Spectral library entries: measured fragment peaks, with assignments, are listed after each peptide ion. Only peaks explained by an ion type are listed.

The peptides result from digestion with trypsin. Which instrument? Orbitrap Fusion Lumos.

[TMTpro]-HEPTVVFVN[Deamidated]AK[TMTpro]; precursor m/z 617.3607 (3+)
'286.161': 1789 = b(2)^2
'305.214': 2912 = tag ion
'334.688': 3144 = b(3)^2
'376.206': 7709 = b(4)-18^2
'385.211': 6527 = b(4)^2
'425.740': 7960 = b(5)-18^2
'434.745': 6890 = b(5)^2
'442.272': 1584 = b(1)
'451.319': 5181 = y(1)
'484.280': 1692 = b(6)^2
'522.357': 4532 = y(2)
'571.315': 4724 = b(2)
'637.383': 10000 = y(3)
'736.453': 1876 = y(4)
'769.414': 1491 = b(4)
'883.517': 1505 = y(5)
Assignment confidence: near certain

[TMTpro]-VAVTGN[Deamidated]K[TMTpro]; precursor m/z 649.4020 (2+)
'305.214': 2175 = tag ion
'376.288': 1119 = a(1)
'404.282': 3416 = b(1)
'451.319': 10000 = y(1)
'475.320': 2616 = b(2)
'546.393': 455 = a(3)
'566.345': 1316 = y(2)
'574.387': 2414 = b(3)
'623.366': 1608 = y(3)
'675.433': 1098 = b(4)
'724.414': 2193 = y(4)
'732.456': 627 = b(5)
'823.486': 645 = y(5)
'847.485': 1611 = b(6)
'894.519': 2080 = y(6)
Assignment confidence: near certain

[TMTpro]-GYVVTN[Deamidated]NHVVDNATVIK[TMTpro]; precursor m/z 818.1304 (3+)
'110.071': 2585 = imm(H)
'305.214': 728 = tag ion
'351.178': 855 = int(NHV)
'451.320': 5151 = y(1)
'525.296': 1399 = b(2)
'564.404': 4736 = y(2)
'586.805': 2299 = b(8)-18^2
'595.809': 10000 = b(8)^2
'596.363': 936 = a(3)
'624.365': 2706 = b(3)
'645.345': 3799 = b(9)^2
'663.475': 2383 = y(3)
'694.872': 1416 = b(10)^2
'723.435': 3430 = b(4)
'743.876': 685 = b(11)-17^2
'752.387': 1975 = b(11)^2
'764.514': 3064 = y(4)
'809.410': 1473 = b(12)^2
'824.481': 1212 = b(5)
'835.551': 1416 = y(5)
'844.924': 1447 = b(13)^2
'886.447': 1145 = b(14)-18^2
'939.510': 2291 = b(6)
'949.595': 1079 = y(6)
'1053.551': 6275 = b(7)
'1064.622': 2626 = y(7)
'1163.689': 3005 = y(8)
Assignment confidence: very likely
Competing matches: [TMTpro]-GYVVTNN[Deamidated]HVVDNATVIK[TMTpro] - long shot

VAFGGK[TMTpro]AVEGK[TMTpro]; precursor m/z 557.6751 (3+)
'120.081': 3697 = imm(F)
'143.118': 2415 = a(2)
'171.113': 1972 = b(2)
'305.214': 1905 = tag ion
'451.319': 1913 = y(1)
'490.331': 864 = y(2)-18
'508.341': 5752 = y(2)
'547.352': 4797 = int(GGK[TMTpro])
'561.367': 974 = int(GK[TMTpro]A)
'618.389': 3104 = int(GGK[TMTpro]A)
'619.373': 2020 = y(3)-18
'637.383': 10000 = y(3)
'648.908': 1120 = y(7)^2
'677.422': 2528 = y(8)^2
'694.420': 1553 = int(FGGK[TMTpro])
'736.452': 2442 = y(4)
'750.955': 1148 = y(9)^2
'807.490': 1987 = y(5)
Assignment confidence: near certain

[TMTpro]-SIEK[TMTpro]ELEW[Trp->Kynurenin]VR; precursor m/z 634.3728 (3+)
'175.118': 7096 = y(1)
'305.213': 6592 = tag ion
'392.245': 4008 = b(1)
'447.234': 10000 = y(3)-17
'464.260': 8577 = y(3)
'505.329': 6456 = b(2)
'533.841': 4468 = b(4)^2
'598.366': 6492 = b(5)^2
'654.903': 6776 = b(6)^2
'706.386': 5978 = y(5)
'719.429': 3954 = b(7)^2
'814.460': 7031 = b(8)^2
Assignment confidence: very likely